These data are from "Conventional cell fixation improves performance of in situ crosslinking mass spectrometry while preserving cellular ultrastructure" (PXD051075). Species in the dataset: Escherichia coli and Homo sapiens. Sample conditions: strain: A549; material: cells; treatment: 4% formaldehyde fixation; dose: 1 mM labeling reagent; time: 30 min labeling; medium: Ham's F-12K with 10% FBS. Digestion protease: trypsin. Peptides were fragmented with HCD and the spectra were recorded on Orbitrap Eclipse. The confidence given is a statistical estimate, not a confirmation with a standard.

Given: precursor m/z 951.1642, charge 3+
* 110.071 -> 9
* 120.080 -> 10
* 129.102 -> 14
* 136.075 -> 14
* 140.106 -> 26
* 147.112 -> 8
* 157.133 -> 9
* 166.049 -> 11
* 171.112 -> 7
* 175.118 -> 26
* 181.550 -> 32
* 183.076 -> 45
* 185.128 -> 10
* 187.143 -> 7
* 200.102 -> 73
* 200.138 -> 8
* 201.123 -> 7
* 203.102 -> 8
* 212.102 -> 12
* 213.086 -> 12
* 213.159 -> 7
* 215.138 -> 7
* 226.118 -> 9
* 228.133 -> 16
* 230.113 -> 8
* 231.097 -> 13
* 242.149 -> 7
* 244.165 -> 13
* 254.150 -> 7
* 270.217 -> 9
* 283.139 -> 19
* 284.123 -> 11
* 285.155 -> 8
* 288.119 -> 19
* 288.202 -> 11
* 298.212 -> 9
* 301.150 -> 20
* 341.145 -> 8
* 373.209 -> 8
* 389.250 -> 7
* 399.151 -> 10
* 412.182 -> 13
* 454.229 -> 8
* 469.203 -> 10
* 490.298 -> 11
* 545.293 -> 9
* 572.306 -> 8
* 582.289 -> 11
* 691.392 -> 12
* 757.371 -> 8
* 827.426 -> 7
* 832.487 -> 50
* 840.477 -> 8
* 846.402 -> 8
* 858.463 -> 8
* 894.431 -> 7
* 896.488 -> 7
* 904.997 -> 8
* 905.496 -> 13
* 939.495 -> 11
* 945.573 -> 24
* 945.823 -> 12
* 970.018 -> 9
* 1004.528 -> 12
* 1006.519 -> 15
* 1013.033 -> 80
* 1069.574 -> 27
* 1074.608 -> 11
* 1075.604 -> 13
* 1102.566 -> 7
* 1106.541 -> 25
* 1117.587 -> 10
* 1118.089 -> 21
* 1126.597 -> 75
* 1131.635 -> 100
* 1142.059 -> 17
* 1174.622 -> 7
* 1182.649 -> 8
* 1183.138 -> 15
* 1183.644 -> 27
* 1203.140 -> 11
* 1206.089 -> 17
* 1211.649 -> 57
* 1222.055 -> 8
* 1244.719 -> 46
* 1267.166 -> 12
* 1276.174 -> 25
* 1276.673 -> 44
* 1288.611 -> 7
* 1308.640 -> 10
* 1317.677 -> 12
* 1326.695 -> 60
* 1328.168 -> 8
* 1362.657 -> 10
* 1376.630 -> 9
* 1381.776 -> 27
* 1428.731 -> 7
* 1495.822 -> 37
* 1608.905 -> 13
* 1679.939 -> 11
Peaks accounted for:
175.118,y(1) +R
288.202,y(2) +L
389.250,y(3) +T
490.298,y(4) +T
832.487,y(7) +GTK[Propionyl]
945.573,y(8) +I
1074.608,y(9) +E
1131.635,y(10) +G
1244.719,y(11) +L
1381.776,y(12) +H
691.392,y(12)(2+)
1495.822,y(13) +N
1608.905,y(14) +L
1679.939,y(15) +A
840.477,y(15)(2+)
904.997,y(16)(2+) +E
1013.033,y(18)(2+) +SE
1069.574,y(19)(2+) +I
1126.597,y(20)(2+) +N
1183.138,y(21)(2+) +I
1211.649,y(22)(2+) +G
1276.174,y(23)(2+) +E
1326.695,y(24)(2+) +T
200.102,b(2) +AQ
301.150,b(3) +T
827.426,b(8)
896.488,y(16)-NH3(2+)
1004.528,y(18)-NH3(2+)
1117.587,y(20)-H2O(2+)
1118.089,y(20)-NH3(2+)
1174.622,y(21)-NH3(2+)
1203.140,y(22)-NH3(2+)
1267.166,y(23)-H2O(2+)
1317.677,y(24)-H2O(2+)
183.076,b(2)-NH3
283.139,b(3)-H2O
284.123,b(3)-NH3
412.182,b(4)-H2O
469.203,b(5)-H2O
582.289,b(6)-H2O
157.133,int. AL-CO
171.112,int. GI
185.128,int. AL
187.143,int. TL-CO
200.138,int. IN-CO
201.123,int. IS
203.102,int. TT
212.102,int. QT-H2O
213.086,int. TE-H2O
215.138,int. TL
228.133,int. IN
230.113,int. QT
231.097,int. TE
285.155,int. GIN
288.119,int. TEG
110.071,immonium H
905.496,y(16)(2+) M+1
1075.604,y(9) M+1
1183.644,y(21)(2+) M+1
1276.673,y(23)(2+) M+1
Possible identities:
1. AQTEGINISEEALNHLGEIGTK[Propionyl]TTLR | 75%